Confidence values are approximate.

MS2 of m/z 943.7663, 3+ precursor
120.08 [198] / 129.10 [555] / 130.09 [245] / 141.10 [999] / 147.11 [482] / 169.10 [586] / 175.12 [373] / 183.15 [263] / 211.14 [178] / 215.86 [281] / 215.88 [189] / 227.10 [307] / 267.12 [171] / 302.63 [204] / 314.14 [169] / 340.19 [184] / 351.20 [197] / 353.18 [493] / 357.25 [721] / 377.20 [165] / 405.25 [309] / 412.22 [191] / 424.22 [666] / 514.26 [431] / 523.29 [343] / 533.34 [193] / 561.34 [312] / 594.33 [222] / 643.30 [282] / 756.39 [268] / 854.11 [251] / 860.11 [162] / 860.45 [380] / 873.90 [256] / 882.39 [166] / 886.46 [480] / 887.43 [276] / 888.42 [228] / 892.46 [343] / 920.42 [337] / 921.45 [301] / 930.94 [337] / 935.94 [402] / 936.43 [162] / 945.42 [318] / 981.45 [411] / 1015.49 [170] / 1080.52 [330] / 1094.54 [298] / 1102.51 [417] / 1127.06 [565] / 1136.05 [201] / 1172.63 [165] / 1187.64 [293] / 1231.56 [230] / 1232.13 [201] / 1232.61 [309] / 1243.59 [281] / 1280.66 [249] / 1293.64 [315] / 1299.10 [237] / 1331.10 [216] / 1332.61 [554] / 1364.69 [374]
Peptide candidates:
1. APPM(ox)QFSGKFDAGFTESQMLEHMAR (0.90)
Mods: oxidation on M4 | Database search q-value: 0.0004 | Source protein: Glycine cleavage system P protein (LOC100845191, I1HQW3) | Organism: Brachypodium distachyon | Neutral mass: 2828.277 Da | Stretches of unproven order: A1-P2, P3-F14, M23-A24
Peak identities:
  120.08 immonium F
  141.10 a(2)
  169.10 b(2)
  175.12 y(1)
  377.20 y(3)
  514.26 y(4)
  643.30 y(5)
  756.39 y(6)
  887.43 y(7)
  1015.49 y(8)
  1102.51 y(9)
  1231.56 y(10)
  1299.10 y(23)-CH4SO++
  1331.10 y(23)++
  1332.61 y(11)

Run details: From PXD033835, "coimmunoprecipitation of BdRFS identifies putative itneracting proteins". Source species: Brachypodium distachyon. Experimental condition: material: leaf; health: healthy; extract: co-immunoprecipitation eluate, in-gel trypsin digest. The sample was digested using trypsin. Mass spectrometer: Q Exactive HF. Fragmentation method: HCD.